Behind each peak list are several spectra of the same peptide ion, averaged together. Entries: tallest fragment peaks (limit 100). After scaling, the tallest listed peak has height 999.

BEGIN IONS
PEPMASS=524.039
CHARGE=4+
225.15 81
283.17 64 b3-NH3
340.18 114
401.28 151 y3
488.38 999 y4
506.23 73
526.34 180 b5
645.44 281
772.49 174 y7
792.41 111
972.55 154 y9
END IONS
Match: NANPEILQQLEAQGVSILR
Est. probability: 0.90
Formula: C90H153N27O30
Cleavages seen: 5 of 18
Protein match: HTH-type transcriptional regulator UlaR (ulaR, P0A9W0)
Residues: 232-250
Protein's organism: Escherichia coli

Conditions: The sample was obtained from Escherichia coli. Peptides were fragmented with HCD. Fragments were measured at unit resolution, so match them within 0.5 m/z.